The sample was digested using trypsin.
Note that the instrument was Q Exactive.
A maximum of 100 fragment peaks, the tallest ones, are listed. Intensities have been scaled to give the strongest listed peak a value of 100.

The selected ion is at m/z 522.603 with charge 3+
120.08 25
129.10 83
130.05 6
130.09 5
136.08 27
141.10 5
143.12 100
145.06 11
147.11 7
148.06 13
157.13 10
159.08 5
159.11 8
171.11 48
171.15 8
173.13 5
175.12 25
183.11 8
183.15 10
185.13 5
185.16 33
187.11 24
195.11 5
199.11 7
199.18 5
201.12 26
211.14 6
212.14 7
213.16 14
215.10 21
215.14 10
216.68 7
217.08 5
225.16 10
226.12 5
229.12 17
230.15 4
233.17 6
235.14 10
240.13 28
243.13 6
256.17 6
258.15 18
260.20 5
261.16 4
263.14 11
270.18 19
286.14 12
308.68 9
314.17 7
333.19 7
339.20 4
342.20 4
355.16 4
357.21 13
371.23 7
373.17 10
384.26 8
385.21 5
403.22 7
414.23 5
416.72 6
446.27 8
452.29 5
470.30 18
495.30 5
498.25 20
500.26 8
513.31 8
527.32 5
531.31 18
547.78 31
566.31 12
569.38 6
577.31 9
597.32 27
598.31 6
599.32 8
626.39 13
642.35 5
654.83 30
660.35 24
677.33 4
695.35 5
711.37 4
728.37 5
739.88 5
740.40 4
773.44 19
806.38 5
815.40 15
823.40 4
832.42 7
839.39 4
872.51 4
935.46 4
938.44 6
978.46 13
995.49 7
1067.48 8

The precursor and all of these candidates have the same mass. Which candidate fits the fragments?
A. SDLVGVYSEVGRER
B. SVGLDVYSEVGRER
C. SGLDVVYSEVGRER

C, that is, SGLDVVYSEVGRER.

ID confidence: 99%
Peak assignments: {"136.08": "Y immonium", "145.06": "b2+", "175.12": "y1+", "230.15": "a3+", "240.13": "b3-H2O+", "258.15": "b3+", "286.14": "internal GLD", "308.68": "y5++", "314.17": "internal DVV", "355.16": "b4-H2O+", "373.17": "b4+", "385.21": "internal GLDV", "416.72": "y7++", "498.25": "y8++", "500.26": "y4-NH3+", "547.78": "y9++", "597.32": "y10++", "599.32": "y5-NH3+", "654.83": "y11++", "711.37": "y12++", "728.37": "y6-NH3+", "739.88": "y13++", "815.40": "y7-NH3+", "832.42": "y7+", "978.46": "y8-NH3+", "995.49": "y8+"}